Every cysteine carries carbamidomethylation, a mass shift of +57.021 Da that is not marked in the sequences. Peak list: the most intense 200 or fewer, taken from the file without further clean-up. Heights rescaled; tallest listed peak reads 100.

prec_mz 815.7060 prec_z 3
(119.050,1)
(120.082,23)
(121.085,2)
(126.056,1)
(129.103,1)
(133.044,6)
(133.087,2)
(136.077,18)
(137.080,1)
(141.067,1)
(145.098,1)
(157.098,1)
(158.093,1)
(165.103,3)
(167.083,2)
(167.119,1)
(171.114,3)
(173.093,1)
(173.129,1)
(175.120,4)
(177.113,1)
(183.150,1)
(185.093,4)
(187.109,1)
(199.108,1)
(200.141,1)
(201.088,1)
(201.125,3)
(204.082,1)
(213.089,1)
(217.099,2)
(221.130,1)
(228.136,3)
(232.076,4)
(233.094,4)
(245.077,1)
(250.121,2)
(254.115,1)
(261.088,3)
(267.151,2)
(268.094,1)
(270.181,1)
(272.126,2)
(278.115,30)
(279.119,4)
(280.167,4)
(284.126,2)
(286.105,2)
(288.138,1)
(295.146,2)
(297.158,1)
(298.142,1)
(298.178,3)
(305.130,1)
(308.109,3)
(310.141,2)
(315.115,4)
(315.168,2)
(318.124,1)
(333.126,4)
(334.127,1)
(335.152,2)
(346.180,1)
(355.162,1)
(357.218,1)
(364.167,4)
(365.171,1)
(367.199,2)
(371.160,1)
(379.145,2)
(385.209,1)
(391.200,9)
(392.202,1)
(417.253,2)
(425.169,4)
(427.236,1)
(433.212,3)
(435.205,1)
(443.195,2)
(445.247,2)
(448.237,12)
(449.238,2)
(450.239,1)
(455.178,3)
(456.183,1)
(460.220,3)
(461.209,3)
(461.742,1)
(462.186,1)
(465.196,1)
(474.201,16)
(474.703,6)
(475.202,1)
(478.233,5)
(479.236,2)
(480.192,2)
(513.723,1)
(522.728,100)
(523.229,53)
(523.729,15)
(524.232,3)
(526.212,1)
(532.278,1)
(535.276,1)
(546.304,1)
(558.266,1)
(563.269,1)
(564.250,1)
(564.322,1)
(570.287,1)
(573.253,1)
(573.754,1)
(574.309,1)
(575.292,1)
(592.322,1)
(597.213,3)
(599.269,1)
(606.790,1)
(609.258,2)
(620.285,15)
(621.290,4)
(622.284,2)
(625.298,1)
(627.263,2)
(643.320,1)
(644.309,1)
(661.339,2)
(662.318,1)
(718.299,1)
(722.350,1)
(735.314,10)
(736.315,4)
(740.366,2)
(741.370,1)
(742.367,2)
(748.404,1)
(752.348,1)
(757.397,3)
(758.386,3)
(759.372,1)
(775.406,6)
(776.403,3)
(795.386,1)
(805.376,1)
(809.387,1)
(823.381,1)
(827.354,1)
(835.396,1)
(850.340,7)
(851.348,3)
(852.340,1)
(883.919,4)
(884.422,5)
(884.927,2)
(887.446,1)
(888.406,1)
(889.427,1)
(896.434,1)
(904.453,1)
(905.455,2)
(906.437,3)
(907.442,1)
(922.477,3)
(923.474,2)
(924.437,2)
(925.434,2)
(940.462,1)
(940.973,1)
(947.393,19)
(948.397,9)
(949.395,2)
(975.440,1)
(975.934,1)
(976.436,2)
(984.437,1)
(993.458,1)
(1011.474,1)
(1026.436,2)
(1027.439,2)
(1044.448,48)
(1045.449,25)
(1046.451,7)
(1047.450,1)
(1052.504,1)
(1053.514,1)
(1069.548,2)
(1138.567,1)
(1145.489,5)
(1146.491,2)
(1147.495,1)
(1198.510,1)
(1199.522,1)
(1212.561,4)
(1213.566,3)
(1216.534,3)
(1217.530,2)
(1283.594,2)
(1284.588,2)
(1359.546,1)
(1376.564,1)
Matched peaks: [(175.120, "y_1"), (335.152, "y_2"), (448.237, "y_3"), (563.269, "y_4"), (620.285, "y_5"), (735.314, "y_6"), (850.340, "y_7"), (947.393, "y_8"), (474.201, "y_8 2+"), (1044.448, "y_9"), (522.728, "y_9 2+"), (1145.489, "y_10"), (573.253, "y_10 2+"), (1216.534, "y_11"), (1376.564, "y_12"), (984.437, "y_17 2+"), (278.115, "b_2"), (391.200, "b_3"), (478.233, "b_4"), (575.292, "b_5"), (662.318, "b_6"), (775.406, "b_7"), (922.477, "b_8"), (1069.548, "b_9"), (158.093, "y_1-NH3"), (318.124, "y_2-NH3"), (465.196, "y_8-H2O 2+"), (1026.436, "y_9-H2O"), (513.723, "y_9-H2O 2+"), (564.250, "y_10-H2O 2+"), (1359.546, "y_12-NH3"), (975.440, "y_17-H2O 2+"), (261.088, "b_2-NH3"), (460.220, "b_4-H2O"), (461.209, "b_4-NH3"), (644.309, "b_6-H2O"), (757.397, "b_7-H2O"), (1283.594, "b_11-NH3"), (250.121, "a_2"), (450.239, "a_4"), (145.098, "int AT-CO"), (157.098, "int SP-CO"), (167.083, "int SP-H2O"), (171.114, "int TP-CO"), (173.093, "int AT"), (173.129, "int LS-CO"), (185.093, "int SP"), (199.108, "int TP"), (200.141, "int NL-CO"), (201.125, "int LS"), (204.082, "int CA-CO"), (213.089, "int PD"), (228.136, "int NL"), (232.076, "int CA"), (254.115, "int SPS-H2O"), (267.151, "int FF-CO"), (272.126, "int SPS"), (280.167, "int LSP-H2O"), (295.146, "int FF"), (297.158, "int NLS-H2O"), (298.178, "int LSP"), (308.109, "int FC"), (310.141, "int PPD"), (315.115, "int CAT-H2O"), (315.168, "int NLS"), (333.126, "int CAT"), (367.199, "int ATPP"), (379.145, "int FCA"), (385.209, "int LSPS"), (425.169, "int PPDD"), (445.247, "int PSIF"), (455.178, "int FFC"), (480.192, "int FCAT"), (526.212, "int FFCA"), (752.348, "int PSIFFC"), (120.082, "imm. F"), (133.044, "imm. C(cam)"), (136.077, "imm. Y"), (121.085, "imm. F M+1"), (137.080, "imm. Y M+1"), (279.119, "b_2 M+1"), (334.127, "int CAT M+1"), (392.202, "b_3 M+1"), (449.238, "y_3 M+1"), (456.183, "int FFC M+1"), (474.703, "y_8 2+ M+1"), (475.202, "y_8 2+ M+2"), (479.236, "b_4 M+1"), (523.229, "y_9 2+ M+1"), (523.729, "y_9 2+ M+2"), (524.232, "y_9 2+ M+3"), (573.754, "y_10 2+ M+1"), (621.290, "y_5 M+1"), (736.315, "y_6 M+1"), (776.403, "b_7 M+1"), (851.348, "y_7 M+1"), (923.474, "b_8 M+1"), (948.397, "y_8 M+1"), (949.395, "y_8 M+2"), (975.934, "y_17-H2O 2+ M+1"), (976.436, "y_17-H2O 2+ M+2"), (1027.439, "y_9-H2O M+1"), (1045.449, "y_9 M+1"), (1046.451, "y_9 M+2"), (1047.450, "y_9 M+3"), (1146.491, "y_10 M+1"), (1147.495, "y_10 M+2"), (1217.530, "y_11 M+1"), (1284.588, "b_11-NH3 M+1")]
Top hit: YNLSPSIFFCATPPDDGN(deam)LCR
Probability correct: 99%
Monoisotopic mass: 2444.0777 Da | Precursor mass error: +7.6 ppm | Explained intensity: 83% | From protein: Sorbitol dehydrogenase (SORD, Q00796) | Neutral mass: 2444.096 Da | Order not shown by the fragments: Y1-N2

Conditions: Organism of origin: Homo sapiens. Protein cleavage by trypsin. Acquired with HCD fragmentation.